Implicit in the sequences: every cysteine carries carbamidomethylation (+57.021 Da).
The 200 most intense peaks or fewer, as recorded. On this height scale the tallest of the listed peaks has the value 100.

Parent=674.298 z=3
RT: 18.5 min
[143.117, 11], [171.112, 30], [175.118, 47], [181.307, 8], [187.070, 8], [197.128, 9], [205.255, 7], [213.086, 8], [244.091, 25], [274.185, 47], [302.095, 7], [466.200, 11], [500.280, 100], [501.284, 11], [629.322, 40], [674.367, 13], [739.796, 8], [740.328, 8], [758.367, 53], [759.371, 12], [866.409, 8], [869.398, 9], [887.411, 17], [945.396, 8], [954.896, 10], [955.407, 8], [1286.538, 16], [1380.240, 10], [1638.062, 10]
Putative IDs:
1. IGEDQKSDM(+15.99)NEEEPEVR, very likely, 90%
PTMs: oxidation on M9
Calculated mass: 2019.8691 Da
Share of listed intensity explained: 79%
Backbone bonds with an ion: 7 of 16
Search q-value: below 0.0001
Observed mass: 2019.872 Da
Order taken from the database: I1-G2, E3-S7, D8-N10, P14-E15
Interpreted peaks:
175.118,y1+
274.185,y2+
500.280,y4+
629.322,y5+
887.411,y7+
171.112,b2+
758.367,b7+
869.398,y7-H2O+
1286.538,y11-CH4SO+
945.396,y16-H2O++
143.117,a2+
187.070,internal GE
244.091,internal DQ
302.095,internal GED
501.284,y4+ iso1
759.371,b7+ iso1

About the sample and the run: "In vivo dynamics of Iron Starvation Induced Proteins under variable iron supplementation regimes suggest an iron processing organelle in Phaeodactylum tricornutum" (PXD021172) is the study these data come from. Source organism: Phaeodactylum tricornutum. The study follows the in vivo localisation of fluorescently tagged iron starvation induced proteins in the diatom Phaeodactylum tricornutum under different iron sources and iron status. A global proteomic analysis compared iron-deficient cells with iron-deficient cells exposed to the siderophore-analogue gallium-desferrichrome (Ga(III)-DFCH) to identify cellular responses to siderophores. Cells grown in Mf medium, then 3 days iron-deficient ± 1 µM Ga(III)-DFCH; sonication with digitonin, acetone precipitation, trypsin digestion, ZipTip desalting; nanoLC C18 50 cm, 2 h gradient, Q Exactive Plus, HCD Top20 DDA. Sample details: material: cells. The digestion used trypsin. Instrument = Q Exactive Plus.